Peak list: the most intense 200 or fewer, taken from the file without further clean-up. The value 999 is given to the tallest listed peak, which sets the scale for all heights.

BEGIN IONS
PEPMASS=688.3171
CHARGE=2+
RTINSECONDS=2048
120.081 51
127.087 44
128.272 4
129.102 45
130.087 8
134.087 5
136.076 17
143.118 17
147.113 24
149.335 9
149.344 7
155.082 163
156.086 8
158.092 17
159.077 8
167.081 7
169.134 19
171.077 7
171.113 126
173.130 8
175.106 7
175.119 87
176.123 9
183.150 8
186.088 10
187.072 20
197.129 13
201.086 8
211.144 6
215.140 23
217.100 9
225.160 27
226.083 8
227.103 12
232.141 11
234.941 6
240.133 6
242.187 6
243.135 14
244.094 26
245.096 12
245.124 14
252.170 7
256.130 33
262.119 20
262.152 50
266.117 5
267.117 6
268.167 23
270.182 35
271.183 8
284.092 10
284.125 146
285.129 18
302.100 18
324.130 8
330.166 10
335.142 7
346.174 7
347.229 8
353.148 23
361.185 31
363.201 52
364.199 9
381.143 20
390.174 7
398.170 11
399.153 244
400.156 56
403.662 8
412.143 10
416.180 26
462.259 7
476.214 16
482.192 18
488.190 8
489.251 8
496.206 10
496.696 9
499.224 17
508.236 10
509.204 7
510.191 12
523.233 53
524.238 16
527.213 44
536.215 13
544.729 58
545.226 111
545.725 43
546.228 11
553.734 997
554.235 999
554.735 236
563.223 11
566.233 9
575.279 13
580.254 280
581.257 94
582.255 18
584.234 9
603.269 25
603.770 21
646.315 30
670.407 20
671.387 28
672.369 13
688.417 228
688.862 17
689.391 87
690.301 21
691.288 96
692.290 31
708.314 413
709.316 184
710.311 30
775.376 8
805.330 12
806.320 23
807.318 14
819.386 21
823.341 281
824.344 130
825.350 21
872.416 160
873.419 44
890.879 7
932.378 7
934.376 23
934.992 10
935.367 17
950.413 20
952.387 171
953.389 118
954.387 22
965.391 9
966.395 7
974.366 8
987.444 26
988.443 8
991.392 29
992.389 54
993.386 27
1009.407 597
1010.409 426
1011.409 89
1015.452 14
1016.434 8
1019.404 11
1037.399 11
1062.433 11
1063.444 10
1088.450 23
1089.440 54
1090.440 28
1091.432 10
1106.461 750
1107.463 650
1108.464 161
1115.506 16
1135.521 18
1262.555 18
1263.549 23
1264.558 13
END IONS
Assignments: 175.119: y1 +R; 262.152: y2 +S; 363.201: y3 +T; 523.233: y4 +C[+57.0215]; 580.254: y5 +G; 708.314: y6 +Q; 823.341: y7 +D; 952.387: y8 +E; 1009.407: y9 +G; 1106.461: y10 +P; 553.734: y10^2+; 603.269: y11^2+ +V; 1262.555: y12 +G; 171.113: b2 +LG; 270.182: b3 +V; 158.092: y1-17; 245.124: y2-17; 346.174: y3-17; 563.223: y5-17; 690.301: y6-18; 691.288: y6-17; 805.330: y7-18; 806.320: y7-17; 403.662: y7-17^2+; 934.376: y8-18; 935.367: y8-17; 991.392: y9-18; 992.389: y9-17; 496.206: y9-18^2+; 496.696: y9-17^2+; 1088.450: y10-18; 1089.440: y10-17; 544.729: y10-18^2+; 252.170: b3-18; 143.118: a2; 242.187: a3; 127.087: int. PG-28; 155.082: int. PG; 159.077: int. GE-28; 169.134: int. VP-28; 186.088: int. QG; 187.072: int. GE; 197.129: int. VP; 244.094: int. DQ; 266.117: int. PGE-18; 284.092: int. GED-18; 284.125: int. PGE; 302.100: int. GED; 399.153: int. PGED; 527.213: int. PGEDQ; 584.234: int. PGEDQG; 156.086: int. PG 13C; 176.123: y1 13C; 271.183: b3 13C; 285.129: int. PGE 13C; 400.156: int. PGED 13C; 524.238: y4 13C; 554.235: y10^2+ 13C; 554.735: y10^2+ 13C2; 581.257: y5 13C; 582.255: y5 13C2; 603.770: y11^2+ 13C; 692.290: y6-17 13C; 709.316: y6 13C; 807.318: y7-17 13C; 824.344: y7 13C; 825.350: y7 13C2; 953.389: y8 13C; 954.387: y8 13C2; 993.386: y9-17 13C; 1010.409: y9 13C; 1011.409: y9 13C2; 1090.440: y10-17 13C; 1107.463: y10 13C; 1108.464: y10 13C2; 1263.549: y12 13C; 1264.558: y12 13C2
Match: LGVPGEDQGC[+57.0215]TSR
Match probability: 0.99
PTMs: carbamidomethylation on C10 | Calculated monoisotopic mass: 1374.6198 Da | From protein: Angiotensinogen (AGT, A0A6J2D9B9) | Taxon: Zalophus californianus | Observed mass: 1374.620 Da | Specificity: one end was not made by the enzyme | Order not fixed by the main ion series: none

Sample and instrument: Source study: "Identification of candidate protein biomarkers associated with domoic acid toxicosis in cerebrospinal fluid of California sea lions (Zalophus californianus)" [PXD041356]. The analysed material came from Zalophus californianus. Conditions of this sample: material: cerebrospinal fluid; setting: stranded animals in rehabilitation, collected post-mortem. The protein sample was treated with trypsin for digestion. Measured on Orbitrap Fusion Lumos.